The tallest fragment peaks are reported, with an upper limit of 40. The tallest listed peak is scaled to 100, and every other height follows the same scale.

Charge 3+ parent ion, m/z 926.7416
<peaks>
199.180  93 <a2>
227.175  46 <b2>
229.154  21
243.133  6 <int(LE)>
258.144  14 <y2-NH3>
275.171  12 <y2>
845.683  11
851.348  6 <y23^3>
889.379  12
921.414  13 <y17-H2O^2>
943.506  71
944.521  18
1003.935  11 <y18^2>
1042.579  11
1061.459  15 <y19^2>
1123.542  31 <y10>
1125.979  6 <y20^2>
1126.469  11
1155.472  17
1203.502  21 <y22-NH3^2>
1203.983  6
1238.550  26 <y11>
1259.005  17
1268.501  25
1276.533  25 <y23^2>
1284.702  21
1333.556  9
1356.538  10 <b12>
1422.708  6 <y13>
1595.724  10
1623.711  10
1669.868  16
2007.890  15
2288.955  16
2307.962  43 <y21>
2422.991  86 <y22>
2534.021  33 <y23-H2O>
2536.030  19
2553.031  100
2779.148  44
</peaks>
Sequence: LLEDGEDFNLGDALDSSNSMQTIQK with a calcium ion in place of two protons (+37.947 Da); the site is not settled
Confidence in the match: 40%

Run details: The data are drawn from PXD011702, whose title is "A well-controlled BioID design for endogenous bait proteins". In terms of species, the sample is from Homo sapiens. The study develops a BioID proximity-labelling design for endogenous p53 in which a T2A-BirA* module is knocked into the TP53 locus and a base editor converts T2A cleavage into a p53-BirA* fusion, giving isogenic control and bait populations. Endogenous-design samples are compared with forced overexpression of p53-BirA* and parental controls by label-free quantification after doxorubicin treatment, in biological triplicate. Sample conditions: strain: HCT116; material: cells; treatment: doxorubicin and biotin; dose: doxorubicin 1 µM; biotin 50 µM; time: 24 h; medium: McCoy's 5A with dialyzed FBS; extract: streptavidin enrichment of biotinylated proteins. Enzymatic digestion was performed using trypsin. Which instrument? Q Exactive. The peak lists were processed by MaxQuant, which moves fragments of known charge to their 1+ m/z.